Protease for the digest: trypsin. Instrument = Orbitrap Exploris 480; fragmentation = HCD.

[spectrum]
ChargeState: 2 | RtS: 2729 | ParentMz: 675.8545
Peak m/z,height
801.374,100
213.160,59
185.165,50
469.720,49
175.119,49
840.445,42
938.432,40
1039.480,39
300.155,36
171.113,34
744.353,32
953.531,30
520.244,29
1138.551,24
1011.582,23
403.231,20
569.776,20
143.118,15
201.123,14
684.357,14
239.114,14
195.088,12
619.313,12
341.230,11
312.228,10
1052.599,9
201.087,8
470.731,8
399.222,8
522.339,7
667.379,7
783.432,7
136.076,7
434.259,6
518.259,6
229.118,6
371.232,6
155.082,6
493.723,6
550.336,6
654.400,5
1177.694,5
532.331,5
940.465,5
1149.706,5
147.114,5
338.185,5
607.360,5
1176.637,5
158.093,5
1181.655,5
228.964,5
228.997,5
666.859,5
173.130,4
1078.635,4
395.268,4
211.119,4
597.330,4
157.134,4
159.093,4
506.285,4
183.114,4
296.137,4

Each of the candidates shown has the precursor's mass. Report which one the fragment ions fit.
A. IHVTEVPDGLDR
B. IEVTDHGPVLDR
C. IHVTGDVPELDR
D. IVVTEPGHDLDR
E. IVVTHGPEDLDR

Choice E (IVVTHGPEDLDR). The b and y ion matches total 3 for A, 3 for B, 3 for C, 12 for D and 16 for E.

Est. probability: 0.99
Peak annotations:
int(GP)	155.082
y1-NH3	158.093
int(VT-CO)	173.130
y1	175.119
int(VT-H2O)	183.114
a2	185.165
int(HG)	195.088
int(VT)	201.123
int(TH-CO)	211.119
b2	213.160
int(DL)	229.118
int(TH)	239.114
int(THG)	296.137
b3	312.228
int(VTH)	338.185
b4-H2O	395.268
y3	403.231
y8++	469.720
y4	518.259
y9++	520.244
a5	522.339
b5	550.336
y10++	569.776
b6	607.360
y11++	619.313
y6	744.353
y7	801.374
y8	938.432
y9	1039.480
y10	1138.551